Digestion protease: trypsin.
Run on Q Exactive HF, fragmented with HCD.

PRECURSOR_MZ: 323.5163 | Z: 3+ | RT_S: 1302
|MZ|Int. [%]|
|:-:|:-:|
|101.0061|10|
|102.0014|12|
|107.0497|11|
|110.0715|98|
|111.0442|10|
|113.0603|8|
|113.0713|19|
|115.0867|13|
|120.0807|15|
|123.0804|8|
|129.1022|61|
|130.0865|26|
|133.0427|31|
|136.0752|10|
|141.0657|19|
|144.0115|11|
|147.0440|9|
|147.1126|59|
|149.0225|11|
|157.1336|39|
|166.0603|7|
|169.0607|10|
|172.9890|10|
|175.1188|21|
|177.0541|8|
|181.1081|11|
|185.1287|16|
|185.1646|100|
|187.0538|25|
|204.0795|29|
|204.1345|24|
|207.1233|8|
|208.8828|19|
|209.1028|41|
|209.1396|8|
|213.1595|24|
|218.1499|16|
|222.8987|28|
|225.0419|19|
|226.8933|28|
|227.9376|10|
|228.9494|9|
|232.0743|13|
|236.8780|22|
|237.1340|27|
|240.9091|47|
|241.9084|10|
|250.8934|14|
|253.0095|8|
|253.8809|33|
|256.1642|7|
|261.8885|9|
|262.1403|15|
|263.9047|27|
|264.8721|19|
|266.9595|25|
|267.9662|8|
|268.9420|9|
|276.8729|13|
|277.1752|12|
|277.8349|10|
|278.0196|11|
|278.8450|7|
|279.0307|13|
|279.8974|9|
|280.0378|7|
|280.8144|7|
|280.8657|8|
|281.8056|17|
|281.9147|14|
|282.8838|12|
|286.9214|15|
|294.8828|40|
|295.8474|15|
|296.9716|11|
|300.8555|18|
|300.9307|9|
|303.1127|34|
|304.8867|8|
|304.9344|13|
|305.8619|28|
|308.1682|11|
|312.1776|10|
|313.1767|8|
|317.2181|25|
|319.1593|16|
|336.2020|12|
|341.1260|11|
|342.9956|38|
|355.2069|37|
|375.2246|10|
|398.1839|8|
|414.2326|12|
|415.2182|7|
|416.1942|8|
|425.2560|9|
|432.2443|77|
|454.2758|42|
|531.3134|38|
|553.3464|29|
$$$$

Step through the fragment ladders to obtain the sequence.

Precursor m/z = 323.5163, charge = 3+, neutral mass = 967.527 Da.

With water plus a proton (19.018) as the starting point, the y ladder from the C-terminus reads:
y1 147.1126: +128.0948 = K
y2 218.1499: +71.0373 = A
y3 355.2069: +137.0570 = H
y4 454.2758: +99.0689 = V
y5 553.3464: +99.0706 = V
Step from the final y ion to the whole peptide (MH+): 415.19 = a gap, not read here

b series, N-terminal residue first, counted from a proton (1.007):
b2 232.0743: +231.0670 = a gap that could be A + C(+57.02)
b3 303.1127: +71.0384 = A
b4 416.1942: +113.0815 = L/I

That gives [231.0670 Da]ALVVHAK; these steps do not settle the rest. Read L as L or I.

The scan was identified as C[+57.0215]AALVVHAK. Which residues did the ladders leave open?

- C[+57.0215]A: calculated 231.068, observed 231.0670
The peptide's calculated mass is 967.527 Da.

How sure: 0.99
What each peak is: 110.0715 = H immonium, 129.1022 = y1-18, 147.1126 = y1, 454.2758 = y4, 355.2069 = y3, 303.1127 = b3, 133.0427 = a1, 204.0795 = a2, 553.3464 = y5, 130.0865 = y1-17, 218.1499 = y2, 232.0743 = b2, 277.1752 = y5^2, 336.2020 = internal-VVH, 308.1682 = internal-VHA, 416.1942 = b4, 398.1839 = b4-18, 256.1642 = internal-AAL